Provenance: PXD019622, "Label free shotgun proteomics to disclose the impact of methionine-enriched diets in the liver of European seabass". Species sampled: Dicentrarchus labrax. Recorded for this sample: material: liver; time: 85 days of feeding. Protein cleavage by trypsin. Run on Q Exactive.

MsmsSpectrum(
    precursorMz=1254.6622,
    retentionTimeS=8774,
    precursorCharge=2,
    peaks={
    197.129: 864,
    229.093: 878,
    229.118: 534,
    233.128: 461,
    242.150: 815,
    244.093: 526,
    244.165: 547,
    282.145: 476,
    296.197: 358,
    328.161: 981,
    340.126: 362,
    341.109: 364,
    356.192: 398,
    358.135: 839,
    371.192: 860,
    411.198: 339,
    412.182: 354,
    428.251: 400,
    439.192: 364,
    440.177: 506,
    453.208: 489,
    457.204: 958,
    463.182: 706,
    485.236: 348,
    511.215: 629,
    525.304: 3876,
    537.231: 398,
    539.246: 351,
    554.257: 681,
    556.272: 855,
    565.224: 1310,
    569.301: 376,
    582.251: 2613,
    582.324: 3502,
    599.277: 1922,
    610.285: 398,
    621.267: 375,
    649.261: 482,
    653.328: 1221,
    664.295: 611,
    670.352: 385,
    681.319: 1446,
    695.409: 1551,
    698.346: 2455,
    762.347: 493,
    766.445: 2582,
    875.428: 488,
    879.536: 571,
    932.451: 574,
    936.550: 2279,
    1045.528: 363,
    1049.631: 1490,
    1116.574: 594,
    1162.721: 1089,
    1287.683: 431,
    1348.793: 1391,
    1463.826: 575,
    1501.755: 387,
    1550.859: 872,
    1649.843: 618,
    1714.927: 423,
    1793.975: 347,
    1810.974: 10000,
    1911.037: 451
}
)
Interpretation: AAVENNVPYSDWLLGLALGPPSPK
Probability correct: 0.99
Close rivals: n/a
Modifications: none | Chemical formula: C116H178N28O34 | Calculated mass: 2507.3060 Da | Precursor mass error: +1.5 ppm | Explained intensity: 76% | Cleavages seen: 18 of 23 | From protein: MICOS complex subunit MIC60 (immt, A0A8C4DWH4) | Position in protein: 71-94 | Species: Dicentrarchus labrax | Neutral mass: 2507.310 Da | Order taken from the database: A1-V3, P8-Y9, P21-S22, P23-K24
Explained peaks:
- y17, 1810.97
- y5, 525.30
- y6, 582.32
- b6-NH3, 582.25
- y8, 766.45
- b7, 698.35
- y10, 936.55
- b6, 599.28
- y7, 695.41
- y11, 1049.63
- b7-NH3, 681.32
- y13, 1348.79
- y12, 1162.72
- internal-NNV, 328.16
- internal-VENN, 457.20
- internal-NN, 229.09
- y15, 1550.86
- internal-VP, 197.13
- b4, 371.19
- internal-ENN, 358.14
- b3, 242.15
- internal-PYSD, 463.18
- y14, 1463.83
- y9, 879.54
- y2, 244.17
- internal-VE, 229.12
- internal-EN, 244.09
- internal-PYSDWL, 762.35
- internal-PYSDW, 649.26
- internal-PPS, 282.15
- y4, 428.25
- a7, 670.35
- internal-ENN-H2O, 340.13
- b5, 485.24